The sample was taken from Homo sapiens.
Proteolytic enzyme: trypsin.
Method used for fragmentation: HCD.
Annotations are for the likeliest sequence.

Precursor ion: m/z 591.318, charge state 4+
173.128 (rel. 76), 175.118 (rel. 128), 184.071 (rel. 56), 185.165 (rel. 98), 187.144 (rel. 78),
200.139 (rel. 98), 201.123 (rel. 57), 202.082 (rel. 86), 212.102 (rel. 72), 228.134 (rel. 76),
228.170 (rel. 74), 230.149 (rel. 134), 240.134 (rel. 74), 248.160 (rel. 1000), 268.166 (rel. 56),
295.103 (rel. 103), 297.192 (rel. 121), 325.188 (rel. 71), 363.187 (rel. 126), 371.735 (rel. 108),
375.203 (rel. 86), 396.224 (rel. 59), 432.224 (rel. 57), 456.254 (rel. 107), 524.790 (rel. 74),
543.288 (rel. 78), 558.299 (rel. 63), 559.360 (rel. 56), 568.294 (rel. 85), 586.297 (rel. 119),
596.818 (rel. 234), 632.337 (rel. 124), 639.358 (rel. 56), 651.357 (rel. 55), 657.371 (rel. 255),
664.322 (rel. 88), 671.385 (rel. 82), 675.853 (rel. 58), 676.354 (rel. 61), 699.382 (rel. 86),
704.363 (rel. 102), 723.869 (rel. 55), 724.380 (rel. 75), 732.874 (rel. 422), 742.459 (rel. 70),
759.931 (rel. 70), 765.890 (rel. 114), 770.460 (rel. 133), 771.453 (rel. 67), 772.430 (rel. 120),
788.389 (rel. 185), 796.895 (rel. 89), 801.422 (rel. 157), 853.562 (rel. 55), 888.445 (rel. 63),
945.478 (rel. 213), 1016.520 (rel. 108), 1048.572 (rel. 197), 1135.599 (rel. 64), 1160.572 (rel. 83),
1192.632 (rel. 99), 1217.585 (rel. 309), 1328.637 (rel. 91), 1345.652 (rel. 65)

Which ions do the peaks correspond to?
184.07: int(GGS-H2O)
200.14: int(KA)
202.08: int(GGS)
212.10: int(GPG)
228.17: b2
230.15: y2-H2O
248.16: y2
268.17: int(PGL)
325.19: int(GPGL)
363.19: y3
396.22: int(PGLQ)
524.79: y9^2
596.82: y11^2
632.34: y12^2
639.36: b7-H2O
657.37: b7
675.85: y13^2
676.35: y13^2 isotope
704.36: y14^2
723.87: y15-H2O^2
724.38: y6
732.87: y15^2
742.46: a8
770.46: b8
788.39: y16-NH3^2
796.90: y16^2
1048.57: y9
1135.60: y10
1192.63: y11

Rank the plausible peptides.
VKAFGPGLQGGSAGSPARFTIDTK - confident

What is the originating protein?
Filamin-A (FLNA, P21333), residues 1070 to 1093.

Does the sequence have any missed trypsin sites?
2, namely after K2 and R18.

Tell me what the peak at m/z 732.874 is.
The ion at m/z 732.874 is y15^2, corresponding to the last 15 residues (GGSAGSPARFTIDTK), charge 2+.

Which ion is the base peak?
The ion at m/z 248.160 is y2, corresponding to the last 2 residues (TK), charge 1+.